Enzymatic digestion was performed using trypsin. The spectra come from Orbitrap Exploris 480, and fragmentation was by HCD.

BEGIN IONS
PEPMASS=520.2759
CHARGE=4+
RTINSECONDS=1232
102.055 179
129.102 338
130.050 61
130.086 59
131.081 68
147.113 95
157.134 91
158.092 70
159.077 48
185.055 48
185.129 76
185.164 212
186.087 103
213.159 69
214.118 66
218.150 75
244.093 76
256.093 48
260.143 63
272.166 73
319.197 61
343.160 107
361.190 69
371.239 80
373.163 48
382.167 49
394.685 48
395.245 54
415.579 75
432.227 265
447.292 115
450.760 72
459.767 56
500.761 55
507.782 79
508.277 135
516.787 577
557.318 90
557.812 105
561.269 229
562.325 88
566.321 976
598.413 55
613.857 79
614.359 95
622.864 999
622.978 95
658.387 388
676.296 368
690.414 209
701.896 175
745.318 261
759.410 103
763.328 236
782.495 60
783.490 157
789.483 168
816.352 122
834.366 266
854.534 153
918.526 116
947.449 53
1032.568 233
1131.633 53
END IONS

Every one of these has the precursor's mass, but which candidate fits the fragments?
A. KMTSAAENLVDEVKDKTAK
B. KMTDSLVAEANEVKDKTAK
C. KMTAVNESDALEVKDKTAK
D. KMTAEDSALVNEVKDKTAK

KMTAEDSALVNEVKDKTAK (D). The counts of b and y ions that match are 12 for A, 14 for B, 13 for C and 27 for D.

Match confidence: 99%
Ion assignments: 147.113: y1 | 218.150: y2 | 319.197: y3 | 447.292: y4 | 690.414: y6 | 789.483: y7 | 395.245: y7^2 | 918.526: y8 | 459.767: y8^2 | 1032.568: y9 | 516.787: y9^2 | 1131.633: y10 | 566.321: y10^2 | 622.864: y11^2 | 415.579: y11^3 | 658.387: y12^2 | 701.896: y13^2 | 759.410: y14^2 | 260.143: b2 | 361.190: b3 | 432.227: b4 | 561.269: b5 | 676.296: b6 | 763.328: b7 | 382.167: b7^2 | 834.366: b8 | 947.449: b9 | 129.102: y1-H2O | 130.086: y1-NH3 | 450.760: y8-H2O^2 | 507.782: y9-H2O^2 | 508.277: y9-NH3^2 | 557.318: y10-H2O^2 | 557.812: y10-NH3^2 | 613.857: y11-H2O^2 | 745.318: b7-H2O | 373.163: b7-H2O^2 | 816.352: b8-H2O | 131.081: SA-CO internal | 157.134: AL-CO internal | 159.077: SA internal | 185.129: AL internal | 185.164: LV-CO internal | 213.159: LV internal | 214.118: VN internal | 244.093: NE internal | 343.160: VNE internal | 102.055: immonium E | 614.359: y11-H2O^2+i